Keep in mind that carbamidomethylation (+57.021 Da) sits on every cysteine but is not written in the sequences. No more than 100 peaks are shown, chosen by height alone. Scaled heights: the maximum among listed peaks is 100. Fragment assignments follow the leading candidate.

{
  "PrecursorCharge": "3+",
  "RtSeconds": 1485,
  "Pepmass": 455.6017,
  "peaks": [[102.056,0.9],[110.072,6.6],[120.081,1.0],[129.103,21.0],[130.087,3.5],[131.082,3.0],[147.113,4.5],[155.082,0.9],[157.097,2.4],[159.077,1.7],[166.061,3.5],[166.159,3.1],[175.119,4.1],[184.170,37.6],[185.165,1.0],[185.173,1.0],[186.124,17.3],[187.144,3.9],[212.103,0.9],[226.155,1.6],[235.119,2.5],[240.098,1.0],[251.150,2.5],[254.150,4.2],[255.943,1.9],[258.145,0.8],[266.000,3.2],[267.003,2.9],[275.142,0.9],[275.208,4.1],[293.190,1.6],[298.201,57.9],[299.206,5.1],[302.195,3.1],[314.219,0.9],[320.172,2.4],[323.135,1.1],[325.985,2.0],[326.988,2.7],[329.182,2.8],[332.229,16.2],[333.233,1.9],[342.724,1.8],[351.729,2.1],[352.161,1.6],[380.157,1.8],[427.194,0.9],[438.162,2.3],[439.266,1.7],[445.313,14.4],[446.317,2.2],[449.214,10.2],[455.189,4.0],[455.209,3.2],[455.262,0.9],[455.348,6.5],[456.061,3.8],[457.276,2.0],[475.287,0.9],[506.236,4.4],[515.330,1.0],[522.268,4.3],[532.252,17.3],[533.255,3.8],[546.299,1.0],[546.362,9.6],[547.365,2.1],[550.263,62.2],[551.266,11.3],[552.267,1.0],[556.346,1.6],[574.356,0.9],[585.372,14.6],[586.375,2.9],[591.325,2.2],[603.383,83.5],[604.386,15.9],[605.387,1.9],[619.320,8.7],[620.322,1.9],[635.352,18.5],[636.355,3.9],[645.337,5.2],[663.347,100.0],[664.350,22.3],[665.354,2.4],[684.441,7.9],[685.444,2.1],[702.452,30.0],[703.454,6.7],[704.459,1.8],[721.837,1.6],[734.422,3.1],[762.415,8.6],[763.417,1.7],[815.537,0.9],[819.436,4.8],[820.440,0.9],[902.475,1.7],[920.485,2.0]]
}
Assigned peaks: 102.056 = Imm-E, 129.103 = y1-H2O+, 130.087 = y1-NH3+, 131.082 = GT-CO internal, 147.113 = y1+, 157.097 = VG internal, 159.077 = GT internal, 186.124 = GK internal, 258.145 = VGT internal, 275.208 = y2+, 293.190 = y6-H2O++, 299.206 = IGK internal, 302.195 = y6++, 314.219 = y3-H2O+, 320.172 = b2+, 329.182 = GTIG internal, 332.229 = y3+, 333.233 = y3+ isotope, 342.724 = y7-H2O++, 351.729 = y7++, 445.313 = y4+, 446.317 = y4+ isotope, 449.214 = b3+, 522.268 = a4+, 532.252 = b4-H2O+, 533.255 = b4-H2O+ isotope, 546.362 = y5+, 547.365 = y5+ isotope, 550.263 = b4+, 551.266 = b4+ isotope, 552.267 = b4+ 2nd isotope, 585.372 = y6-H2O+, 586.375 = y6-H2O+ isotope, 603.383 = y6+, 604.386 = y6+ isotope, 605.387 = y6+ 2nd isotope, 635.352 = a5+, 636.355 = a5+ isotope, 645.337 = b5-H2O+, 663.347 = b5+, 664.350 = b5+ isotope, 665.354 = b5+ 2nd isotope, 684.441 = y7-H2O+, 685.444 = y7-H2O+ isotope, 702.452 = y7+, 703.454 = y7+ isotope, 704.459 = y7+ 2nd isotope, 734.422 = a6+, 762.415 = b6+, 763.417 = b6+ isotope, 815.537 = y8+, 819.436 = b7+, 820.440 = b7+ isotope, 902.475 = b8-H2O+, 920.485 = b8+
Candidates, best first:
1. RYETLVGTIGKK (99%)
Modifications: none; Precursor mass error: +0.7 ppm; Residues the ladder does not order: R1-Y2

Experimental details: The biological material was derived from Homo sapiens. Experimental condition: strain: U2OS; material: cells; method: Q Exactive HF. Digestion of the proteins employed trypsin. For these spectra the fragmentation method was HCD.